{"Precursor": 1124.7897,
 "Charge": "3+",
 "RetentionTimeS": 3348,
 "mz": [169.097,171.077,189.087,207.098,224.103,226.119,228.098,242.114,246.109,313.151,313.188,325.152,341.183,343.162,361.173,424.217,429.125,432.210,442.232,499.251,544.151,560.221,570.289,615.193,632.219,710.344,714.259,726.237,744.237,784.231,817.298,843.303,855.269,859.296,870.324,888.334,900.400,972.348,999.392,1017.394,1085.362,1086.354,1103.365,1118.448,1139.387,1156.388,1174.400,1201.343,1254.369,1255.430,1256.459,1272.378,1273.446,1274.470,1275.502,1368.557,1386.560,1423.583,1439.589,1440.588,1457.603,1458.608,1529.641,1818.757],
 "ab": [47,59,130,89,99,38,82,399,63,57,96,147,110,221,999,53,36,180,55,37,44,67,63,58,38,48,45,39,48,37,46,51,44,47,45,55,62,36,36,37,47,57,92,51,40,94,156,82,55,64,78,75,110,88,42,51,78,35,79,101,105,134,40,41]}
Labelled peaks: 207.098: y2, 361.173: y4, 432.210: y5, 560.221: b5, 1201.343: b10, 1272.378: b11, 189.087: y2-H2O, 246.109: y3-H2O, 343.162: y4-H2O, 859.296: b8-H3PO4, 1103.365: b10-H3PO4, 1174.400: b11-H3PO4, 1254.369: b11-H2O, 1386.560: b13-H3PO4, 1457.603: b14-H3PO4, 169.097: int(AP), 224.103: int(PSG-H2O), 226.119: int(APG), 242.114: int(PSG), 313.151: int(APSG), 341.183: int(PSGV), 442.232: int(PSGVT), 499.251: int(PSGVTG), 1458.608: b14-H3PO4 isotope
Sequence: ATEEEDS[Phospho]DEDAVLAPSGVTGAGTGDEGDGQAPGST
Match probability: 0.90
Taxon: Mus musculus

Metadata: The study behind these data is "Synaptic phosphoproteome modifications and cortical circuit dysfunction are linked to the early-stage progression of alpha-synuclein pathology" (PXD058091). Species: Mus musculus. Recorded for this sample: strain: C57; material: sensorimotor cortex homogenate; treatment: alpha-synuclein preformed fibrils; time: 3 months post-injection; extract: phosphopeptide enrichment (PolyMAC). Protease: trypsin. MS/MS on Orbitrap Fusion Lumos, fragmentation by HCD.